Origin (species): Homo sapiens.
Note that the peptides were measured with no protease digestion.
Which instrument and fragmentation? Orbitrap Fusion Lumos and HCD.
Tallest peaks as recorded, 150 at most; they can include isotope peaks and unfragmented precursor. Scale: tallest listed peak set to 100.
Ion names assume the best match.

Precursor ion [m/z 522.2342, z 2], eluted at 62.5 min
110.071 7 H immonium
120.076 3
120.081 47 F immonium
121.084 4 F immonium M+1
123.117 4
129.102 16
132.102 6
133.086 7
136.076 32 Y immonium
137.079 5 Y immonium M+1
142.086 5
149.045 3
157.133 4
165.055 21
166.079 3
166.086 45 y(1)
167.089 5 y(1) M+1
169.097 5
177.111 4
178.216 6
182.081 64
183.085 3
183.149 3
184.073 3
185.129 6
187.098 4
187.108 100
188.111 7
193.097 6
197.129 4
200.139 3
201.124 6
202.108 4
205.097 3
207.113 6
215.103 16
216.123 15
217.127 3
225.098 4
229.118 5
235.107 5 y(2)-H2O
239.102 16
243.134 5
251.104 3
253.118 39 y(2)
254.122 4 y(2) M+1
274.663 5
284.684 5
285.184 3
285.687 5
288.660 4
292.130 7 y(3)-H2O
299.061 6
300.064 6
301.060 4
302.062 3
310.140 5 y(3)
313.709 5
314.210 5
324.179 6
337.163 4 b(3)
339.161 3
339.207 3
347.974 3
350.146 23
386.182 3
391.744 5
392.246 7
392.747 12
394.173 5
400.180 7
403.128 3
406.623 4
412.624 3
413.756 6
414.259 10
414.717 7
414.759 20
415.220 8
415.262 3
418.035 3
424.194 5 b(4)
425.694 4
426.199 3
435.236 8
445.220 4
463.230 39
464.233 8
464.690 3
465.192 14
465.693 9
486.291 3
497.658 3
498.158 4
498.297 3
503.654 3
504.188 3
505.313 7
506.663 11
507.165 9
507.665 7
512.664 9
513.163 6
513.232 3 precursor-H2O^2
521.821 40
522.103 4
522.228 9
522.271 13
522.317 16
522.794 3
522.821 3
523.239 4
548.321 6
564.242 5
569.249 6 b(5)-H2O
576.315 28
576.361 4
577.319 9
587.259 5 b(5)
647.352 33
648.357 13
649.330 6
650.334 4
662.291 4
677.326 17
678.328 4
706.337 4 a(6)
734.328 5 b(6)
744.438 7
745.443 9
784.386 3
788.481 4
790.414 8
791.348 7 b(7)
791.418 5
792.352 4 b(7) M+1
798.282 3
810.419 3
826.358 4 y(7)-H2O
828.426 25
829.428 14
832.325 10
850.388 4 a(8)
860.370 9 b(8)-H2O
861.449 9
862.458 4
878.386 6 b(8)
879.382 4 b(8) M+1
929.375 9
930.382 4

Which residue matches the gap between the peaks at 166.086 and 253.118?
The gap is 87.032, which matches serine (S), residue mass 87.032.

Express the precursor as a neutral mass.
M = (m/z − 1.00728) × 2 = 1042.454 Da.

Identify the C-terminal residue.
It is phenylalanine (F).

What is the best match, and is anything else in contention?
AQHSYFGSF
ID confidence: confident, 99%

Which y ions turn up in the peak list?
y1, y2 and y3.

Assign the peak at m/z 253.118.
The ion observed at m/z 253.118 is y(2). It represents the last 2 residues (SF), charge 1+.

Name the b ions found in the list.
b3, b4, b5, b6, b7 and b8.

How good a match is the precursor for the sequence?
The calculated m/z comes out at 522.2327, for an error of +2.9 ppm.